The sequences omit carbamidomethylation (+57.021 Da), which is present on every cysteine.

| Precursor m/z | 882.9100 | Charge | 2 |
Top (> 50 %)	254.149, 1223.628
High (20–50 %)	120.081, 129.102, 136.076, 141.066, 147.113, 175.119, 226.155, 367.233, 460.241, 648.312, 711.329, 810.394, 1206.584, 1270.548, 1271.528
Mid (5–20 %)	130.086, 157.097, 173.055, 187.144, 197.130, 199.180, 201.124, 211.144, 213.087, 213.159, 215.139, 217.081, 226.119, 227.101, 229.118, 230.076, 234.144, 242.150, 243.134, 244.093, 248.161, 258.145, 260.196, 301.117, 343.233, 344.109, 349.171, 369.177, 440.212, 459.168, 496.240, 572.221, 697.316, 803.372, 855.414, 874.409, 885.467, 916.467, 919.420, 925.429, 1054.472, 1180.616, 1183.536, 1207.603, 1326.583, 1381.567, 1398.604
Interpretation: (carb)-PLLQSEEDVSQFDSK
Estimated probability: 99%
Modified residues: carbamylation on the N-terminus | Chemical formula: C75H117N19O30 | Intensity explained: 48% | Bond coverage: 12 of 14 | From protein: Ribosomal protein S6 kinase beta-1 (RPS6KB1, P23443) | Observed mass: 1763.805 Da
Explained peaks:
120.081: Imm-F
129.102: y1-H2O
130.086: y1-NH3
141.066: b1
147.113: y1
217.081: int SE
226.155: a2
234.144: y2
242.150: int LQ
254.149: b2
349.171: y3
367.233: b3
496.240: y4
711.329: y6
810.394: y7
874.409: precursor-NH3^2
925.429: y8
1054.472: y9
1270.548: y11
1381.567: y12-NH3
1398.604: y12

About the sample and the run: Sample: Homo sapiens. Recorded for this sample: run type: fraction series; strain: HEK293; material: cells; dose: 250 µg peptide; fraction: 01. Protease for the digest: trypsin. Which fragmentation method? HCD.